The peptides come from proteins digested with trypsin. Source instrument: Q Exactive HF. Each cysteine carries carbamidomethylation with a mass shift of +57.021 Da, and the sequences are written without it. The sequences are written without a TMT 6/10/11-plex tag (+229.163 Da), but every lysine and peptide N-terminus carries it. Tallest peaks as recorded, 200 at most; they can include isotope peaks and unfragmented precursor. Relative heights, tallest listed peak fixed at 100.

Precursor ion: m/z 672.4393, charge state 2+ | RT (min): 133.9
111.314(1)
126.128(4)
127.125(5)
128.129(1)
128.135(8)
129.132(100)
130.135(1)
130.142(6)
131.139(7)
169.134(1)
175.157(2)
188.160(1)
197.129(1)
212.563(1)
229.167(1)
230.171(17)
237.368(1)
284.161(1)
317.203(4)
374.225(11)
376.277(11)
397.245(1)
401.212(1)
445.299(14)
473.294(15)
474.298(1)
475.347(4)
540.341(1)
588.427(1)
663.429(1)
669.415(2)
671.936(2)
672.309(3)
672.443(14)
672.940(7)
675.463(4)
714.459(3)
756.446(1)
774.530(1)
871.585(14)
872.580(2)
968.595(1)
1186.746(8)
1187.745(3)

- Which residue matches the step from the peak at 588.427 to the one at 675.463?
  Here the gap is 87.036, a match for serine (S) with its residue mass of 87.032.

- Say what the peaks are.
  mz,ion
376.277,y1
475.347,y2
588.427,y3
675.463,y4
774.530,y5
871.585,y6
317.203,b1
374.225,b2
473.294,b3
669.415,b5
756.446,b6
968.595,b8
445.299,a3
663.429,p-H2O²⁺
672.443,p²⁺
169.134,internal VP-CO
197.129,internal VP
284.161,internal PVS
397.245,internal PVSL
230.171,whole tag
126.128,tag reporter
127.125,tag reporter
128.129,tag reporter
128.135,tag reporter
129.132,tag reporter
130.135,tag reporter
130.142,tag reporter
131.139,tag reporter
474.298,b3+i
672.940,p²⁺+i

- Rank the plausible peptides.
  SGVPVSLVK
How sure: 0.99